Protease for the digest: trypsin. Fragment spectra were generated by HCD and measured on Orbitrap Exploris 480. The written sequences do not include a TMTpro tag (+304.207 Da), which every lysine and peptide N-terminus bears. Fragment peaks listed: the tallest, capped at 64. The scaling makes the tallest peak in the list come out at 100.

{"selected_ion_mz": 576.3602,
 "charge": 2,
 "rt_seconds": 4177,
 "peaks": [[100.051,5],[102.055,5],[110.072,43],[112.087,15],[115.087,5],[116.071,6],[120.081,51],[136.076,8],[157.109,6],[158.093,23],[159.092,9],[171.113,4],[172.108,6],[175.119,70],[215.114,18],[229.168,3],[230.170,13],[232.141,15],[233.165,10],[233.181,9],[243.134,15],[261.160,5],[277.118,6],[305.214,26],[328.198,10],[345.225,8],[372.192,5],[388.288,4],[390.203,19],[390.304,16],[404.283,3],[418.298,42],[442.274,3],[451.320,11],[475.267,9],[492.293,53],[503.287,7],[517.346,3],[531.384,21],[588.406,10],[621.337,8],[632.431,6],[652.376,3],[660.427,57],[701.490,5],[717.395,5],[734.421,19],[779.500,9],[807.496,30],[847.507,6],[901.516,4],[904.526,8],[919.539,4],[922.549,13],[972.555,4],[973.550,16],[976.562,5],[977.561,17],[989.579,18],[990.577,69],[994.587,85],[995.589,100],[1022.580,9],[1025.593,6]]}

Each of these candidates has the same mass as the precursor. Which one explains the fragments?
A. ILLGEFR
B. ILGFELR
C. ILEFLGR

Best fit: C
b and y ions matched to peaks: 6 for A, 6 for B and 10 for C.

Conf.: probable, 90%
Other contenders: LLEFIGR (outside chance, 10%)
Ions assigned (first sequence):
175.12 y1
660.43 b3
492.29 y4
120.08 imm(F)
418.30 b1
807.50 b4
305.21 tag ion
158.09 y1-NH3
531.38 b2
390.20 int. LEF
734.42 y6
215.11 y2-NH3
390.30 a1
232.14 y2
243.13 int. LE
112.09 imm(R-NH3)
233.17 int. FL-CO
328.20 y3-NH3
779.50 a4
475.27 y4-NH3
345.23 y3
621.34 y5
503.29 int. LEFL
157.11 y1-H2O
277.12 int. EF
632.43 a3
717.40 y6-NH3
261.16 int. FL
102.06 imm(E)
372.19 int. LEF-H2O
171.11 int. LG